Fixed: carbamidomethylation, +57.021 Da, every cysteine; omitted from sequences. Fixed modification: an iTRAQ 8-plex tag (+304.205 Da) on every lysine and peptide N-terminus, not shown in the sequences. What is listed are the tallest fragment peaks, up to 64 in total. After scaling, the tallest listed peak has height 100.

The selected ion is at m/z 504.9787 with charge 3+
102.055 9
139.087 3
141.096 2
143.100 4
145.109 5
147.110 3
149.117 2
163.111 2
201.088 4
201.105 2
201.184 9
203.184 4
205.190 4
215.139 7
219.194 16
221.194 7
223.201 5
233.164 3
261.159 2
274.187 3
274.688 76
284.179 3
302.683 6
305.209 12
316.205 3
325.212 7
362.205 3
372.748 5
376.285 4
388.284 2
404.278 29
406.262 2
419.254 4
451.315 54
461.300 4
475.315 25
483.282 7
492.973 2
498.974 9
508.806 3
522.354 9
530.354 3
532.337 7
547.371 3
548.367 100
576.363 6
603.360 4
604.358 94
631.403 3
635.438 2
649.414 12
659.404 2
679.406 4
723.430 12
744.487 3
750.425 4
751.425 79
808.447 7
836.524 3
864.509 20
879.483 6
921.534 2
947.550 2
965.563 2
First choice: VAEFLTPK - confident, 99%
Mods: only the fixed ones
Chemical formula: C57[13C]14H117N15[15N]2O18
Calculated monoisotopic mass: 1511.9173 Da
Precursor error: -2.0 ppm
Cleavages seen: 7 of 7
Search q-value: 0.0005
Observed mass: 1511.914 Da
Fragment assignments: y1+ 451.315; y2+ 548.367; y2++ 274.688; y3+ 649.414; y3++ 325.212; b1+ 404.278; b2+ 475.315; b3+ 604.358; b4+ 751.425; b5+ 864.509; b6+ 965.563; y2-H2O+ 530.354; y3-H2O+ 631.403; y3-H2O++ 316.205; y4-H2O+ 744.487; y4-H2O++ 372.748; b6-H2O+ 947.550; a1+ 376.285; a3+ 576.363; a4+ 723.430; precursor-H2O+++ 498.974; internal AE 201.088; internal LT 215.139; internal FL-CO 233.164; internal FL 261.159; internal FLT 362.205; immonium E 102.055; intact tag 305.209

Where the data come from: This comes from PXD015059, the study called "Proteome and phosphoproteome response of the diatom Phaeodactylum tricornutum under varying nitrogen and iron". organism=Phaeodactylum tricornutum. Sample details: material: cells. The digest was prepared with trypsin. Note that the instrument was LTQ Orbitrap Velos.